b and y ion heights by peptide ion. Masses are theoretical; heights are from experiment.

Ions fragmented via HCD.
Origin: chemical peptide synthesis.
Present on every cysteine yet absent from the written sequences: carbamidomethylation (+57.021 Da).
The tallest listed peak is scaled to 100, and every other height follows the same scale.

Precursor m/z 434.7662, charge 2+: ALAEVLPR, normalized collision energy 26
175.119[6] [y(1)]
185.128[51] [b(2)]
256.166[13] [b(3)]
272.172[12] [y(2)]
342.706[11] [y(6)++]
385.208[7] [b(4)]
385.256[22] [y(3)]
399.248[6] [y(7)++]
484.324[37] [y(4)]
597.361[1] [b(6)]
613.367[34] [y(5)]
684.404[100] [y(6)]
797.488[1] [y(7)]

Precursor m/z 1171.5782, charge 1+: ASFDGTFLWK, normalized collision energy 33
147.113[20] [y(1)]
159.076[8] [b(2)]
306.145[19] [b(3)]
333.192[100] [y(2)]
421.172[30] [b(4)]
446.276[56] [y(3)]
579.241[20] [b(6)]
593.345[47] [y(4)]
694.392[13] [y(5)]
726.309[17] [b(7)]
751.414[42] [y(6)]
839.393[11] [b(8)]
866.441[15] [y(7)]
1025.473[8] [b(9)]

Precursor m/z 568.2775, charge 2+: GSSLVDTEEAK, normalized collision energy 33
145.061[8] [b(2)]
147.113[9] [y(1)]
218.150[18] [y(2)]
232.093[7] [b(3)]
345.177[10] [b(4)]
347.193[10] [y(3)]
396.193[3] [y(7)++]
444.245[3] [b(5)]
452.735[1] [y(8)++]
476.235[6] [y(4)]
559.272[7] [b(6)]
577.283[29] [y(5)]
692.310[85] [y(6)]
791.378[100] [y(7)]
904.462[16] [y(8)]
991.494[11] [y(9)]

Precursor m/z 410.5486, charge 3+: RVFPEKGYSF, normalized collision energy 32
166.086[100] [y(1)]
253.118[16] [y(2)]
256.177[41] [b(2)]
403.245[84] [b(3)]
407.732[9] [b(7)++]
414.200[7] [y(7)++]
489.264[2] [b(8)++]
629.341[43] [b(5)]
730.341[2] [y(6)]
757.436[9] [b(6)]
814.457[7] [b(7)]
827.393[2] [y(7)]

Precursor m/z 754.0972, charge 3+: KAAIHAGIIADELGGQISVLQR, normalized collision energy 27
175.119[13] [y(1)]
303.178[9] [y(2)]
381.735[11] [b(8)++]
384.261[4] [b(4)]
416.262[22] [y(3)]
438.277[11] [b(9)++]
473.795[7] [b(10)++]
479.277[2] [y(9)++]
515.330[13] [y(4)]
521.319[2] [b(5)]
531.309[30] [b(11)++]
535.819[4] [y(10)++]
592.357[4] [b(6)]
595.830[67] [b(12)++]
602.362[67] [y(5)]
649.378[4] [b(7)]
652.372[33] [b(13)++]
680.883[17] [b(14)++]
709.394[7] [b(15)++]
715.446[39] [y(6)]
762.462[17] [b(8)]
773.423[30] [b(16)++]
829.965[15] [b(17)++]
843.505[11] [y(7)]
875.546[11] [b(9)]
900.526[33] [y(8)]
946.583[7] [b(10)]
957.548[100] [y(9)]
1061.610[7] [b(11)]
1070.632[15] [y(10)]
1190.653[15] [b(12)]
1303.737[4] [b(13)]
1314.701[2] [y(12)]

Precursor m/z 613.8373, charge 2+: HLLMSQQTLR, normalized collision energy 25
175.119[6] [y(1)]
251.150[78] [b(2)]
288.203[3] [y(2)]
364.234[16] [b(3)]
495.275[6] [b(4)]
645.368[3] [y(5)]
732.400[16] [y(6)]
863.440[34] [y(7)]
976.524[100] [y(8)]
1089.609[22] [y(9)]

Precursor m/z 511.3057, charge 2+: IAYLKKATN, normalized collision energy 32
133.061[25] [y(1)]
185.128[54] [b(2)]
234.108[16] [y(2)]
348.192[22] [b(3)]
419.245[88] [y(7)++]
433.241[29] [y(4)]
454.764[100] [y(8)++]
561.336[65] [y(5)]
674.420[45] [y(6)]
837.483[57] [y(7)]
908.520[34] [y(8)]

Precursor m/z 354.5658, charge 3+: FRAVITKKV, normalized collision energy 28
118.086[2] [y(1)]
188.111[3] [b(3)++]
237.645[2] [b(4)++]
238.166[4] [y(4)++]
246.181[37] [y(2)]
294.708[4] [y(5)++]
304.177[11] [b(2)]
344.711[2] [b(6)++]
374.276[12] [y(3)]
375.214[31] [b(3)]
457.811[1] [y(8)++]
472.806[6] [b(8)++]
474.282[100] [b(4)]
475.324[25] [y(4)]
587.366[12] [b(5)]
588.408[8] [y(5)]
688.414[3] [b(6)]
816.509[6] [b(7)]

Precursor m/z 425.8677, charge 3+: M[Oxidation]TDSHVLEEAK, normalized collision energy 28
147.113[23] [y(1)]
218.150[63] [y(2)]
249.090[5] [b(2)]
294.608[7] [b(5)++]
295.163[3] [y(5)++]
344.142[3] [b(6)++]
344.697[4] [y(6)++]
347.193[14] [y(3)]
364.117[1] [b(3)]
400.684[1] [b(7)++]
413.227[28] [y(7)++]
451.149[11] [b(4)]
456.743[57] [y(8)++]
465.205[2] [b(8)++]
476.235[36] [y(4)]
514.256[100] [y(9)++]
529.727[1] [b(9)++]
564.780[29] [y(10)++]
588.208[8] [b(5)]
589.319[62] [y(5)]
687.277[2] [b(6)]
688.388[28] [y(6)]
825.446[3] [y(7)]
912.479[2] [y(8)]
929.403[2] [b(8)]

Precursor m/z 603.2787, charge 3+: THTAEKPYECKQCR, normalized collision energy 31
239.114[81] [b(2)]
335.150[4] [y(2)]
340.162[10] [b(3)]
463.208[8] [y(3)]
540.241[2] [b(5)]
570.750[20] [y(8)++]
634.797[12] [y(9)++]
699.319[7] [y(10)++]
734.837[27] [y(11)++]
751.334[10] [y(5)]
785.361[100] [y(12)++]
880.376[6] [y(6)]
1043.440[4] [y(7)]
1140.492[31] [y(8)]
1268.587[2] [y(9)]

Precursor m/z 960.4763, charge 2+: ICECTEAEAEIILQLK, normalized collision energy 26
147.113[4] [y(1)]
260.197[26] [y(2)]
274.122[81] [b(2)]
388.255[42] [y(3)]
403.165[54] [b(3)]
501.340[66] [y(4)]
563.195[20] [b(4)]
614.424[57] [y(5)]
664.243[4] [b(5)]
727.508[27] [y(6)]
793.286[19] [b(6)]
823.919[24] [y(14)++]
856.550[39] [y(7)]
864.323[12] [b(7)]
903.934[24] [y(15)++]
927.587[71] [y(8)]
993.365[16] [b(8)]
1056.630[74] [y(9)]
1064.402[6] [b(9)]
1127.667[100] [y(10)]
1193.445[20] [b(10)]
1256.710[61] [y(11)]
1306.529[14] [b(11)]
1357.757[58] [y(12)]
1419.613[11] [b(12)]
1517.788[39] [y(13)]
1646.831[42] [y(14)]